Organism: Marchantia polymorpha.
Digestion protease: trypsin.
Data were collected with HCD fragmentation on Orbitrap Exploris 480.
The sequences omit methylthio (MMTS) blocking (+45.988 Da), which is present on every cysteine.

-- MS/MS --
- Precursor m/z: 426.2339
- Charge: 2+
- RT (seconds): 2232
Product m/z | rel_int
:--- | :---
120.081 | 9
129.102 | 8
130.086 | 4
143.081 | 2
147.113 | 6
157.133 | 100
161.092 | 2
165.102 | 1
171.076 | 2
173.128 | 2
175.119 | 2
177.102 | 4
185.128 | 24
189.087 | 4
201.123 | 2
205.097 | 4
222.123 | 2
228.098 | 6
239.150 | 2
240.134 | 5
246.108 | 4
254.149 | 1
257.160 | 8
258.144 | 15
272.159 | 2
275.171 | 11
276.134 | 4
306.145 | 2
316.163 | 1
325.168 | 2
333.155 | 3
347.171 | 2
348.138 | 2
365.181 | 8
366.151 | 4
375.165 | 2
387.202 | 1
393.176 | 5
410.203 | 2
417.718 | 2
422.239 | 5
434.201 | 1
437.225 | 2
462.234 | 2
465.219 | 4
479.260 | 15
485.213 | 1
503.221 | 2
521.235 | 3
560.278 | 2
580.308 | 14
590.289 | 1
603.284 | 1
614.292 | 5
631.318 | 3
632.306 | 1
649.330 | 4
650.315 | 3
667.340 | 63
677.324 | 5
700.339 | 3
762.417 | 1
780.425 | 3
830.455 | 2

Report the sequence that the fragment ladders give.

From precursor m/z 426.2339 and charge 2+, the neutral mass comes to 850.453 Da.

y series, C-terminal residue first, counted from water plus a proton (19.018):
y1 147.113: +128.095 = K
y2 275.171: +128.058 = Q
y3 422.239: +147.068 = F
y4 479.260: +57.021 = G
y5 580.308: +101.048 = T
y6 667.340: +87.032 = S
y7 780.425: +113.085 = L/I
Whole peptide (MH+) minus the last y ion: 71.04 = A

Take a proton (1.007) as the start and read the b series from the N-terminus:
b2 185.128: +184.121 = tentatively A + L/I, order unknown
b3 272.159: +87.031 = S

The peptide ALSTGFQK is the match, with a theoretical mass of 850.455 Da. The mass differences alone cannot distinguish L from I.

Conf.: 99%
Fragment ions:
| m/z | ion |
|---|---|
| 120.081 | immonium F |
| 129.102 | y_1-18 |
| 130.086 | y_1-17 |
| 147.113 | y_1 |
| 157.133 | a_2 |
| 161.092 | internal-ST-28 |
| 171.076 | internal-ST-18 |
| 173.128 | internal-LS-28 |
| 177.102 | internal-GF-28 |
| 185.128 | b_2 |
| 189.087 | internal-ST |
| 201.123 | internal-LS |
| 205.097 | internal-GF |
| 228.098 | internal-STG-18 |
| 240.134 | y_4(2+) |
| 246.108 | internal-STG |
| 254.149 | b_3-18 |
| 257.160 | y_2-18 |
| 258.144 | y_2-17 |
| 272.159 | b_3 |
| 275.171 | y_2 |
| 276.134 | internal-FQ |
| 306.145 | internal-TGF |
| 325.168 | y_6-18(2+) |
| 333.155 | internal-GFQ |
| 393.176 | internal-STGF |
| 417.718 | precursor-17(2+) |
| 422.239 | y_3 |
| 434.201 | internal-TGFQ |
| 462.234 | y_4-17 |
| 479.260 | y_4 |
| 580.308 | y_5 |
| 649.330 | y_6-18 |
| 650.315 | y_6-17 |
| 667.340 | y_6 |
| 762.417 | y_7-18 |
| 780.425 | y_7 |